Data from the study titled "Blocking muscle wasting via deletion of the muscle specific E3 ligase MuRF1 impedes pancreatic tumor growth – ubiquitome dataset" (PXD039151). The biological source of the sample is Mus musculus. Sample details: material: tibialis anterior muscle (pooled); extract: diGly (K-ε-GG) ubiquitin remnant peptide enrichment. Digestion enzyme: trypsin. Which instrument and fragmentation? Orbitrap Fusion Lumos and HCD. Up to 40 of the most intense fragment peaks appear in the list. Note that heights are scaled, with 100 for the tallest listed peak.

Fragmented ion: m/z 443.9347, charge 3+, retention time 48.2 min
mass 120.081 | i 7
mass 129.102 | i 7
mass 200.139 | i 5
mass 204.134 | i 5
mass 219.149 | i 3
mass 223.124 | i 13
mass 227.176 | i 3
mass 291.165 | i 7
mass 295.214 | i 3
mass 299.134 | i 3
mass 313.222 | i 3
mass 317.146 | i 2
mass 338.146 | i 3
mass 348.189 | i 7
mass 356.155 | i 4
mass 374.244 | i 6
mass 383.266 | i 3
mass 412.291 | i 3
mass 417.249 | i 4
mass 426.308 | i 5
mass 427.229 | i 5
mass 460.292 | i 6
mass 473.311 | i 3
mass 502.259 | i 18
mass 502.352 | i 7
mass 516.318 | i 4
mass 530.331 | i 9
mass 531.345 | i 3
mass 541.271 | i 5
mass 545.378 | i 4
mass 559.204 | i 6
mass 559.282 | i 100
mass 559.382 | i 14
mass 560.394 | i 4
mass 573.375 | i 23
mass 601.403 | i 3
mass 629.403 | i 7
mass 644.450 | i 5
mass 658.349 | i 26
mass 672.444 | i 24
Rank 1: AKIIFVVGGPGSGK
Confidence in the match: very high, 99%
Modifications: none | Share of listed intensity explained: 77% | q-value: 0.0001 | Protein: Adenylate kinase isoenzyme 1 (Ak1, Q9R0Y5) | Taxon: Mus musculus | Precursor neutral mass: 1328.782 Da | Residues the ladder does not order: A1-K2, G13-K14
Peak annotations: 120.081 -> imm F, 129.102 -> y1-H2O, 200.139 -> b2, 204.134 -> y2, 223.124 -> y5²⁺, 227.176 -> int II, 291.165 -> y3, 295.214 -> b3-H2O, 299.134 -> int GPGS, 313.222 -> b3, 348.189 -> y4, 374.244 -> int IIF, 426.308 -> b4, 427.229 -> y5-H2O, 473.311 -> int IIFV, 502.259 -> y6, 541.271 -> y7-H2O, 545.378 -> a5, 559.282 -> y7, 573.375 -> b5, 644.450 -> a6, 658.349 -> y8, 672.444 -> b6